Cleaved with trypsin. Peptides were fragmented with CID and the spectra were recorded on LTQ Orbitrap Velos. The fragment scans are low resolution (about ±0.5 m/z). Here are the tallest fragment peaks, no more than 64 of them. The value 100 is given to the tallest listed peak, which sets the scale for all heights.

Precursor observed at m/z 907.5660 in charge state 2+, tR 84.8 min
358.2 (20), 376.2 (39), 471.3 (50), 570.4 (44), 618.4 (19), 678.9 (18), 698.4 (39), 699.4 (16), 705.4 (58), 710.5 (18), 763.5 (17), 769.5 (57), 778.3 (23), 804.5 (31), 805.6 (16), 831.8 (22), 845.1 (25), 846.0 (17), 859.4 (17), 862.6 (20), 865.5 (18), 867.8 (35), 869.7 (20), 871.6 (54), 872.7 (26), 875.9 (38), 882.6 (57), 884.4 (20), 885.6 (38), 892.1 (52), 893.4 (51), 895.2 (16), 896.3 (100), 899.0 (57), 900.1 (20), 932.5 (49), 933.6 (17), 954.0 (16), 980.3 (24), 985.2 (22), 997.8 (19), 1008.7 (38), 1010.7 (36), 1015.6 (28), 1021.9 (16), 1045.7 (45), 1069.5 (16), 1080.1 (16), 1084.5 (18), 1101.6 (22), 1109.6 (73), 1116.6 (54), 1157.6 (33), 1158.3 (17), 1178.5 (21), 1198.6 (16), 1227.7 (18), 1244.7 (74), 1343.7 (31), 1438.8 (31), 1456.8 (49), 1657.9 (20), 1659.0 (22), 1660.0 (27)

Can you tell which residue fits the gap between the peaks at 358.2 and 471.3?
The difference is 113.1, which corresponds to leucine or isoleucine (L/I), residue mass 113.1.

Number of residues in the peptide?
12 amino acid residues.

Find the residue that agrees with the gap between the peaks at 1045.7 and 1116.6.
The spacing comes out at 70.9. That corresponds to alanine (A), residue mass 71.0.

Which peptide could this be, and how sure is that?
1. (tmt)-QLVQALQVSLEK(tmt) (99%)

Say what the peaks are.
b1 358.2 | y1 376.2 | b2 471.3 | b3 570.4 | y3 618.4 | b4 698.4 | b4 iso1 699.4 | y4 705.4 | b5 769.5 | y5 804.5 | y5 iso1 805.6 | b6-NH3 865.5 | b6 882.6 | y6 932.5 | y6 iso1 933.6 | b7 1010.7 | y7 1045.7 | b8 1109.6 | y8 1116.6 | y9-NH3 1227.7 | y9 1244.7 | y10 1343.7 | b11 1438.8 | y11 1456.8